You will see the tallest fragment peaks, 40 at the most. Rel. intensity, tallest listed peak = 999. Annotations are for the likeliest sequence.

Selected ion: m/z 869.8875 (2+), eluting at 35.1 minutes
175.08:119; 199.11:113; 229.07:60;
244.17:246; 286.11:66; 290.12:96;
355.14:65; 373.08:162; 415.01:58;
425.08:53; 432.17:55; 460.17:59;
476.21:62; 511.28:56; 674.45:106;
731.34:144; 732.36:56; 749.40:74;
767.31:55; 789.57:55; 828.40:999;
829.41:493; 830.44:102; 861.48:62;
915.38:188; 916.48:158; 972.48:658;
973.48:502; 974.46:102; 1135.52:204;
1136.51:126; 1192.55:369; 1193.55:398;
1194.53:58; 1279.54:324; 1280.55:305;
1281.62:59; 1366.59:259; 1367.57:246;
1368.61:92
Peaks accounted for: [(828.40, "y7"), (972.48, "y9"), (973.48, "y9 isotope"), (829.41, "y7 isotope"), (1192.55, "y11"), (1279.54, "y12"), (1280.55, "y12 isotope"), (1366.59, "y13"), (244.17, "b3"), (1367.57, "y13 isotope"), (1135.52, "y10"), (915.38, "y8"), (373.08, "b4"), (731.34, "y6"), (1136.51, "y10 isotope"), (175.08, "y1"), (674.45, "y5"), (290.12, "y2"), (749.40, "b8-H2O"), (355.14, "b4-H2O"), (476.21, "y3"), (460.17, "b5"), (732.36, "y6 isotope"), (432.17, "a5"), (767.31, "b8")]
Likeliest peptide: SGVESSGYGSPGPTWDR (0.99)
Calculated monoisotopic mass: 1737.7594 Da; Precursor error: +0.6 ppm; Matched intensity: 80%; Bond coverage: 13 of 16; From protein: ATP-dependent RNA helicase A (Dhx9, O70133); Measured neutral mass: 1737.760 Da; Order taken from the database: S1-V3, P13-T14

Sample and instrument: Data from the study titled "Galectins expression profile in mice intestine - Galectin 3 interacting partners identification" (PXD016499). Source species: Mus musculus. Recorded for this sample: strain: C57BL/6; material: jejunum enterocytes. Digestion enzyme: trypsin. Fragmentation = HCD. Fragment tolerance: 0.5 m/z.